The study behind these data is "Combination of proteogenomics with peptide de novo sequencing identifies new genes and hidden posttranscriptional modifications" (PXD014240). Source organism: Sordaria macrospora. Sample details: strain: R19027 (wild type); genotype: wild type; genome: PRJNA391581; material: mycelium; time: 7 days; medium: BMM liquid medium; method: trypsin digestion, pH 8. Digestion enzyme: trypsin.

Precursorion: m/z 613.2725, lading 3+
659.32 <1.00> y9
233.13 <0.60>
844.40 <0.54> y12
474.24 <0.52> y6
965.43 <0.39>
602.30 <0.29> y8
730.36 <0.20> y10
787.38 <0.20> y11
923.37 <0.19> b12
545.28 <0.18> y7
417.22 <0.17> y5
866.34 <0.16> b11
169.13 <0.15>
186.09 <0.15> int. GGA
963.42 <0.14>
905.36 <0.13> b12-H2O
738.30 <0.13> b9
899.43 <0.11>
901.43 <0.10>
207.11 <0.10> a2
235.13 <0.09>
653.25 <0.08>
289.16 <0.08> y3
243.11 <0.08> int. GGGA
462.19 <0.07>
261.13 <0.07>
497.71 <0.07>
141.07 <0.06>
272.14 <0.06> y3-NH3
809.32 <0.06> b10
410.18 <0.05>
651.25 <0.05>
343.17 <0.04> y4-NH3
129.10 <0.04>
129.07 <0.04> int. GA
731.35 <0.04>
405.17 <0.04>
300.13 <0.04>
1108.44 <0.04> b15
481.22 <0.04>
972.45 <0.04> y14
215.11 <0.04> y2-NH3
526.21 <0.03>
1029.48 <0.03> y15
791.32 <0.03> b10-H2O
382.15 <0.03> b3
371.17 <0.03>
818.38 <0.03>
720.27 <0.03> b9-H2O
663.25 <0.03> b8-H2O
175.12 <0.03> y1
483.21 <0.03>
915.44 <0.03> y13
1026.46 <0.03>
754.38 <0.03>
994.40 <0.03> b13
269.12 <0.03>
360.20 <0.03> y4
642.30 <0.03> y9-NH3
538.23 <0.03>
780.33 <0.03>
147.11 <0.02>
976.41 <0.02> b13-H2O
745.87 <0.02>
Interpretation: SFM[+15.9949]GGGGAGAGGAGGAGGAGGAGGR
Assignment confidence: 99%
Molecular formula: C71H112N28O28S
Mass error: +1.9 ppm
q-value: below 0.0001
Protein match: SGTA homodimerisation domain-containing protein (SMACR_03770, A0A8S8ZHQ7)
Stretches of unproven order: S1-M3, G4-G9